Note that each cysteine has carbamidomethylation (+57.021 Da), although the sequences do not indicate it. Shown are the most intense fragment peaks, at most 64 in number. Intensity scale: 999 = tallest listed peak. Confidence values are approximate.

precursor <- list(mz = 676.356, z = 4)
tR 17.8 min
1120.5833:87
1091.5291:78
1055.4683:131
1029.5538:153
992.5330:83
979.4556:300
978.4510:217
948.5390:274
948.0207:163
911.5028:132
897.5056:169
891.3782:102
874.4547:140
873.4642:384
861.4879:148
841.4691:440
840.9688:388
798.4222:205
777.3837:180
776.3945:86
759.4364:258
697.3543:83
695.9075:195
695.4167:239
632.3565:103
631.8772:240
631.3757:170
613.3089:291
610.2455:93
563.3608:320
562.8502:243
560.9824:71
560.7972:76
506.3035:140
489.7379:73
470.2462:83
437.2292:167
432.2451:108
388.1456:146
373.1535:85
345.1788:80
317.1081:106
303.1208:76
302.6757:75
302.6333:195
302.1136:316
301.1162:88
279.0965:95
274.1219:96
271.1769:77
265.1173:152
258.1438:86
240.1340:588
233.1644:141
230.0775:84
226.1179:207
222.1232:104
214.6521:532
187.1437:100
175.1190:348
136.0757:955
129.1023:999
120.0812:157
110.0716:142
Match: EKSDNAYTIYQQHLASRPVNVLR 99%
Formula: C118H188N36O37; Protein match: glutamate synthase (ferredoxin) (LOC100827937, I1GRK9); Species: Brachypodium distachyon; Measured neutral mass: 2701.395 Da
Fragment assignments:
175.12,y1
506.30,y9(2+)
562.85,y10(2+)
631.38,y11(2+)
695.42,y12(2+)
759.44,y13(2+)
840.97,y14(2+)
560.98,y14(3+)
897.51,y15(2+)
948.02,y16(2+)
632.36,y16(3+)
1029.55,y17(2+)
258.14,b2
345.18,b3
271.18,y2-NH3
240.13,b2-H2O
891.38,b8-H2O
301.12,int(DNA)
317.11,int(SDN)
388.15,int(SDNA)
110.07,imm(H)
136.08,imm(Y)
631.88,y11(2+)+i
841.47,y14(2+)+i

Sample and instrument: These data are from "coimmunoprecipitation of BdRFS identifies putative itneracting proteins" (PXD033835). Organism: Brachypodium distachyon. Sample conditions: material: leaf; health: healthy; extract: co-immunoprecipitation eluate, in-gel trypsin digest. Enzymatic digestion was performed using trypsin. Run on Q Exactive HF, fragmented with HCD.